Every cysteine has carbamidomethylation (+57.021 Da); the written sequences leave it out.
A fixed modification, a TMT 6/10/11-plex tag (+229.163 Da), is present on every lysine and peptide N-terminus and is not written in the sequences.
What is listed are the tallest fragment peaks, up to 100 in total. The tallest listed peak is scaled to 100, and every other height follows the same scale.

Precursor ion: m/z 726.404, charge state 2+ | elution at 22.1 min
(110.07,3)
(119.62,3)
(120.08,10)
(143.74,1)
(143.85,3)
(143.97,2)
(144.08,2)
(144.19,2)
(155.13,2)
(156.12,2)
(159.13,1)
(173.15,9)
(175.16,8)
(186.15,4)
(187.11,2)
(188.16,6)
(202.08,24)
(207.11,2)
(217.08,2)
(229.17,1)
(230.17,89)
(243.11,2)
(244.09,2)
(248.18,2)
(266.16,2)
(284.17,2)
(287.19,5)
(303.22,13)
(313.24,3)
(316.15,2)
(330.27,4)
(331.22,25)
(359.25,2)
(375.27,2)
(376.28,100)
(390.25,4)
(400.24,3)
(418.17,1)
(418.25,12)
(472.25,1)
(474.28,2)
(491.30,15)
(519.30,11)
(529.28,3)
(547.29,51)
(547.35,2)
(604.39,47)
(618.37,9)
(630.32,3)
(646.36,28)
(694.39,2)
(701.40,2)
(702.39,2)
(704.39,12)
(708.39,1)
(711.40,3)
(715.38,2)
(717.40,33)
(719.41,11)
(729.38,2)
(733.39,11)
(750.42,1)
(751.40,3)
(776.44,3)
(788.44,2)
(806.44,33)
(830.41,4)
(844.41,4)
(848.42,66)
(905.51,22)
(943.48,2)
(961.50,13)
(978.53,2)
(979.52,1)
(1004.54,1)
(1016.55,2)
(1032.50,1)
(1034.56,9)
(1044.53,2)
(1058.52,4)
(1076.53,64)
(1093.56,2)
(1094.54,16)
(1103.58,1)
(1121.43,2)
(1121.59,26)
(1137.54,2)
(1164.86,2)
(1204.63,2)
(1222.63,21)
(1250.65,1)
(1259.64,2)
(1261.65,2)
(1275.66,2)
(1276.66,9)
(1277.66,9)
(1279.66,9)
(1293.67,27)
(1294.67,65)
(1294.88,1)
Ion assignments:
* 376.28 = y1
* 230.17 = cleaved tag
* 848.42 = b6
* 1076.53 = b8
* 547.29 = b3
* 604.39 = y3
* 717.40 = precursor-H2O^2
* 806.44 = y5
* 646.36 = b4
* 1121.59 = y8
* 331.22 = b1
* 905.51 = y6
* 491.30 = y2
* 961.50 = b7
* 303.22 = a1
* 418.25 = b2
* 733.39 = b5
* 719.41 = y4
* 519.30 = a3
* 1034.56 = y7
* 618.37 = a4
* 830.41 = b6-H2O
* 390.25 = a2
* 1058.52 = b8-H2O
* 529.28 = b3-H2O
* 400.24 = b2-H2O
* 1016.55 = y7-H2O
* 474.28 = y2-NH3
* 187.11 = int(VS)
* 359.25 = y1-NH3
* 702.39 = y4-NH3
* 701.40 = y4-H2O
* 788.44 = y5-H2O
* 217.08 = int(SE)
* 715.38 = b5-H2O
* 316.15 = int(SEV)
* 1103.58 = y8-H2O
Possible sequences:
1) TSEVSDLDK, 99%
Molecular formula: C56[13C]8H108N12[15N]2O23
Monoisotopic mass: 1450.7921 Da
Cleavages seen: 8 of 8
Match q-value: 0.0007
Source protein: Uncharacterized protein (EU348_12465, A0A411DNK6)
Observed mass: 1450.793 Da
Order not shown by the fragments: none

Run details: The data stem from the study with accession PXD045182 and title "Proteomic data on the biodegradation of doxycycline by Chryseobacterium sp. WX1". Origin (species): Chryseobacterium sp. P567. Sample conditions: strain: WX1; material: cells; time: 24 h; medium: doxycycline degradation medium. Enzyme: trypsin. How were the spectra acquired? On Orbitrap Exploris 480, using HCD.